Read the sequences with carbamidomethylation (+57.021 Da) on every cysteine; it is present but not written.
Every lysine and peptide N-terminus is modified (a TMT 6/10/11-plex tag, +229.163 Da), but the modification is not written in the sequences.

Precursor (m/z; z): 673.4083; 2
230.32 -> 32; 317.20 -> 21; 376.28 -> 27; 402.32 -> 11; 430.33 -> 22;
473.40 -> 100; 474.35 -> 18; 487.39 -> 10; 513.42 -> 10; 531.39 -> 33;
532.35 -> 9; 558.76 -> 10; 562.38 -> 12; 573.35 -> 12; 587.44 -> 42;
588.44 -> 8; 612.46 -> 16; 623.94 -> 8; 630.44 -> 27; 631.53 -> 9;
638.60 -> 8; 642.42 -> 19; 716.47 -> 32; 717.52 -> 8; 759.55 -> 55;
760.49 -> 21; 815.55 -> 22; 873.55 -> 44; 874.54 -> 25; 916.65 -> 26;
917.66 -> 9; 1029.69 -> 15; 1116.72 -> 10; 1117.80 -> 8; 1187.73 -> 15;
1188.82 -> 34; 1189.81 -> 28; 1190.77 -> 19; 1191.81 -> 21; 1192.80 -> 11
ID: SLTVENPK
Assignment confidence: secure, 99%
Molecular formula: C54[13C]8H106N12[15N]2O18
Monoisotopic mass: 1344.8019 Da
Precursor mass error: +0.1 ppm
Bond coverage: 7 of 7
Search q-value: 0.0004
Protein: histidine--tRNA ligase (PECAL_1P04300, A0A8J2S4E3)
Ions assigned:
317.20  b1
376.28  y1
402.32  a2
430.33  b2
473.40  y2
474.35  y2 isotope
513.42  b3-H2O
531.39  b3
532.35  b3 isotope
587.44  y3
588.44  y3 isotope
612.46  b4-H2O
630.44  b4
631.53  b4 isotope
716.47  y4
717.52  y4 isotope
759.55  b5
760.49  b5 isotope
815.55  y5
873.55  b6
874.54  b6 isotope
916.65  y6
917.66  y6 isotope
1029.69  y7

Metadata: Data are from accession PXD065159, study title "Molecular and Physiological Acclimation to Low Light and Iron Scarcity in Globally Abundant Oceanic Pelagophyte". This one is from Pelagomonas calceolata. Experimental condition: strain: CCMP1756; material: cells; medium: Aquil synthetic seawater; mixed conditions: iron replete, deplete and resupply at high and low light, day and night, plus pooled reference; fraction: 9. enzyme=trypsin. Spectra from LTQ Orbitrap Velos, fragmentation method CID. Low-resolution MS/MS; allow 0.5 m/z on fragment masses.